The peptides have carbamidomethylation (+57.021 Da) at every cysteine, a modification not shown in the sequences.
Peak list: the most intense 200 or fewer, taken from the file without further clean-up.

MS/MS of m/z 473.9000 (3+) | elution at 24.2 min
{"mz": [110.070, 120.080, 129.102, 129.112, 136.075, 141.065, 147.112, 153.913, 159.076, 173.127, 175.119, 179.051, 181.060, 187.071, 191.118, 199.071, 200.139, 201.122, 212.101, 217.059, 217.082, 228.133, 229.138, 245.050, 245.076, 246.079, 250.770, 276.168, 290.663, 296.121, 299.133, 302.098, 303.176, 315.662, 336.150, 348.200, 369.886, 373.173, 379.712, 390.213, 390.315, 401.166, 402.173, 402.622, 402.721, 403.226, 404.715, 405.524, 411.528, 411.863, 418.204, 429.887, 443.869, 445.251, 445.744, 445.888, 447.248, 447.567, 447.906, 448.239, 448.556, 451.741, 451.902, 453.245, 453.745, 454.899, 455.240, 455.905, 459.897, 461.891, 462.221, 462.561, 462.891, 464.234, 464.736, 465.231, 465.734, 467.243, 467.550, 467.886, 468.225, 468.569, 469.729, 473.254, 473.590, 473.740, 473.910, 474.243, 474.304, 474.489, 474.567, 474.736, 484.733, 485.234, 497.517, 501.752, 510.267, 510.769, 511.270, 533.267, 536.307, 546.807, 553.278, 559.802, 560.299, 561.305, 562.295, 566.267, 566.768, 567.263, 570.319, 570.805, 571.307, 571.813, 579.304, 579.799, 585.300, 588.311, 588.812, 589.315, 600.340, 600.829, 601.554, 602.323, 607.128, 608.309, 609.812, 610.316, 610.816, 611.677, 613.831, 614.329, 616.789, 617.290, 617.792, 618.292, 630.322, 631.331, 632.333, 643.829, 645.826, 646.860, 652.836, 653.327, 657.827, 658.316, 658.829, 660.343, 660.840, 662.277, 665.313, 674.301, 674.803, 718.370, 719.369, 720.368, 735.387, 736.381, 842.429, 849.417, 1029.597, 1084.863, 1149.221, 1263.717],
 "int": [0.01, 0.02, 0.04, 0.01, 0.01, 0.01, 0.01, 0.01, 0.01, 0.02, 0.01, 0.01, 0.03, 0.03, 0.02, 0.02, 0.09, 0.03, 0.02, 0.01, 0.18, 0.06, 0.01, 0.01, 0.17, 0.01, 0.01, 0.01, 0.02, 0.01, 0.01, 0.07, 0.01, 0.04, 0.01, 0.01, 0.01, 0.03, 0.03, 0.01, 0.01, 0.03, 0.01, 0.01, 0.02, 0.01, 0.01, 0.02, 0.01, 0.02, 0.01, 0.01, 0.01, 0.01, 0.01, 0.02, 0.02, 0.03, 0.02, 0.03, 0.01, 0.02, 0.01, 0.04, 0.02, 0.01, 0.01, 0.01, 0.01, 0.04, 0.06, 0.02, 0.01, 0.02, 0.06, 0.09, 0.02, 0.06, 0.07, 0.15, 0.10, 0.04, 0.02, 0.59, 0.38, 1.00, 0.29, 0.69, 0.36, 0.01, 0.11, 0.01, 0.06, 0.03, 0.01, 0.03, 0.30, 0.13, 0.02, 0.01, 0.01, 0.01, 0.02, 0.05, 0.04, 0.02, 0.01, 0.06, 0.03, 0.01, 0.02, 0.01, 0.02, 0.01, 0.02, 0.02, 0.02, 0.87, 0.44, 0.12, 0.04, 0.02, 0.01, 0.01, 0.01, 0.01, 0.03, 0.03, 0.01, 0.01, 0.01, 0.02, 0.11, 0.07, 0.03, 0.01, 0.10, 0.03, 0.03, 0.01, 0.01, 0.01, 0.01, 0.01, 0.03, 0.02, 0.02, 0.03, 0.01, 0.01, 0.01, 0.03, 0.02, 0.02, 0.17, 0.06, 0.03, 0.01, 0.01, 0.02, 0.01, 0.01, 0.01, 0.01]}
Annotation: 175.119 y1, 303.176 y3, 533.267 y5, 630.322 y6, 315.662 y6++, 379.712 y7++, 453.245 y8++, 510.267 y9++, 559.802 y10++, 588.311 y11++, 652.836 y12++, 245.076 b2, 302.098 b3, 401.166 b4, 662.277 b6, 501.752 y9-NH3++, 579.304 y11-H2O++, 579.799 y11-NH3++, 643.829 y12-H2O++, 217.082 a2, 373.173 a4, 159.076 int EG-CO, 187.071 int EG, 276.168 int FK, 390.213 int NFK, 120.080 immonium F, 129.112 immonium R, 246.079 b2 M+1, 402.173 b4 M+1, 453.745 y8++ M+1, 510.769 y9++ M+1, 511.270 y9++ M+2, 560.299 y10++ M+1, 588.812 y11++ M+1, 589.315 y11++ M+2, 631.331 y6 M+1
Match: DEGVNFKPTEAGR, 99%
Modified residues: none | Molecular formula: C60H94N18O22 | Theoretical neutral mass: 1418.6790 Da | Intensity explained: 32% | Measured neutral mass: 1418.678 Da | Order not shown by the fragments: T9-E10, A11-G12

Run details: Sample conditions: run type: standard. MS2 fragmentation method: HCD. Source: synthetic peptides.